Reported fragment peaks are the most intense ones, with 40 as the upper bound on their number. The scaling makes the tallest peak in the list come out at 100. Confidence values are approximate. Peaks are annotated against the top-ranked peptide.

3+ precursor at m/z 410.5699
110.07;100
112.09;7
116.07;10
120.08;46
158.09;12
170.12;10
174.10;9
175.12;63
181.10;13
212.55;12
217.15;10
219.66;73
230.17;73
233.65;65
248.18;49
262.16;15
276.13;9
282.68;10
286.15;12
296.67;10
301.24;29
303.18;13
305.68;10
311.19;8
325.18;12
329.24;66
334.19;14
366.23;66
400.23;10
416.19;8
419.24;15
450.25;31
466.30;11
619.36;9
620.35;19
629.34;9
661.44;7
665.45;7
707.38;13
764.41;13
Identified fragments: 175.12 = y1, 303.18 = y2, 450.25 = y3, 620.35 = y5, 707.38 = y6, 764.41 = y7, 329.24 = b1, 466.30 = b2, 233.65 = b2^2+, 262.16 = b3^2+, 305.68 = b4^2+, 334.19 = b5^2+, 158.09 = y1-17, 286.15 = y2-17, 296.67 = b4-18^2+, 325.18 = b5-18^2+, 301.24 = a1, 276.13 = internal FQ, 110.07 = imm. H, 112.09 = imm. R-17, 120.08 = imm. F, 230.17 = cleaved tag
Top hit: [+229.1629]-VHGSGLFQR (0.99)
PTMs: a TMT 6/10/11-plex tag on the N-terminus
Elemental formula: C52[13C]4H89N16[15N]O14
Bonds covered: 8 of 8
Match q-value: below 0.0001
Stretches of unproven order: none

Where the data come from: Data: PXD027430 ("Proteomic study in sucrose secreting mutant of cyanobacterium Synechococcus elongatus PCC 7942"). The sample was sourced from Synechococcus elongatus PCC 7942 = FACHB-805. The sample: strain: PCC 7942. Peptides were generated by digestion with trypsin. Recorded on Q Exactive HF.